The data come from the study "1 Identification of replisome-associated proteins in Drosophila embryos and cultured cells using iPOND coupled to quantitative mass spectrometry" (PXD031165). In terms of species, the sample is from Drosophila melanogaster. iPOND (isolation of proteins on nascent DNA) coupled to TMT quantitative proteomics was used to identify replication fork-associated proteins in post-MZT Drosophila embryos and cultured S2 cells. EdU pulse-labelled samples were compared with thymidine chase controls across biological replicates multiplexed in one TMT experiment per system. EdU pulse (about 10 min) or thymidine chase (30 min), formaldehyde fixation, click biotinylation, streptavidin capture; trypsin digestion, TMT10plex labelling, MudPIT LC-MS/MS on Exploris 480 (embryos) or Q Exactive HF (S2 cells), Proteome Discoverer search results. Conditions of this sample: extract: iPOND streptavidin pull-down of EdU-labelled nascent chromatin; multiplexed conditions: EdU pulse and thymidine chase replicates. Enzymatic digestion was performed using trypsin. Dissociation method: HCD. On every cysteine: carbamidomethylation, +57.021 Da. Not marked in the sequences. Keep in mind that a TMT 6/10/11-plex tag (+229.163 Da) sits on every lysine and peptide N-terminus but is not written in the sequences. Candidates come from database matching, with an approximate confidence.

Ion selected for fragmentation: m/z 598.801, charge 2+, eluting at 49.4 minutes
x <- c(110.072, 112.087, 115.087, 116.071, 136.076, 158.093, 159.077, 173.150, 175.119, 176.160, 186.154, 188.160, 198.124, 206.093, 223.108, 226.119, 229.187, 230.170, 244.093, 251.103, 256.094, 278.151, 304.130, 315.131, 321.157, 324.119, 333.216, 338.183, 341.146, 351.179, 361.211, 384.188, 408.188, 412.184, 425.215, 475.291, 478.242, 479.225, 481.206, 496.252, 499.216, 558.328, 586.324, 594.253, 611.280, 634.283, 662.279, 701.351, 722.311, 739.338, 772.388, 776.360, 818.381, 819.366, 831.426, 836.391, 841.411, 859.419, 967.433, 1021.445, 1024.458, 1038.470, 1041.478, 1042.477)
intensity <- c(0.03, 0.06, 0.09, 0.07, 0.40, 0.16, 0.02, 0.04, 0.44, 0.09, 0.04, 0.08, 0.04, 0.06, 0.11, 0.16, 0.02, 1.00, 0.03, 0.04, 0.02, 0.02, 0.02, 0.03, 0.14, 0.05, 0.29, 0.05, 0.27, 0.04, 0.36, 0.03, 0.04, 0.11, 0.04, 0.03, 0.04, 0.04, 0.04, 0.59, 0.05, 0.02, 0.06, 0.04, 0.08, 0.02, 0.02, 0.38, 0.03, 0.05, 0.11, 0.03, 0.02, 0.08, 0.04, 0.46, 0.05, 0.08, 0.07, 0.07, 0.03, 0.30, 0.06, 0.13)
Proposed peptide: MPQDASYR [99%]
Molecular formula: C48[13C]4H82N13[15N]O16S
Calculated mass: 1195.5858 Da
Explained intensity: 80%
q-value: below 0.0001
Protein match: NADH dehydrogenase (Ubiquinone) 13 kDa B subunit (ND-13B, Q9VTB4)
Organism: Drosophila melanogaster
Neutral mass: 1195.587 Da
Peak identities:
m/z 175.119: y_1
m/z 338.183: y_2
m/z 425.215: y_3
m/z 496.252: y_4
m/z 611.280: y_5
m/z 739.338: y_6
m/z 836.391: y_7
m/z 361.211: b_1
m/z 586.324: b_3
m/z 701.351: b_4
m/z 772.388: b_5
m/z 859.419: b_6
m/z 158.093: y_1-NH3
m/z 321.157: y_2-NH3
m/z 408.188: y_3-NH3
m/z 478.242: y_4-H2O
m/z 479.225: y_4-NH3
m/z 594.253: y_5-NH3
m/z 722.311: y_6-NH3
m/z 818.381: y_7-H2O
m/z 819.366: y_7-NH3
m/z 841.411: b_6-H2O
m/z 333.216: a_1
m/z 558.328: a_3
m/z 831.426: a_6
m/z 159.077: internal-AS
m/z 198.124: internal-PQ-CO
m/z 223.108: internal-SY-CO
m/z 226.119: internal-PQ
m/z 244.093: internal-QD
m/z 251.103: internal-SY
m/z 315.131: internal-QDA
m/z 341.146: internal-PQD
m/z 412.184: internal-PQDA
m/z 499.216: internal-PQDAS
m/z 662.279: internal-PQDASY
m/z 112.087: immonium R-NH3
m/z 136.076: immonium Y
m/z 230.170: cleaved tag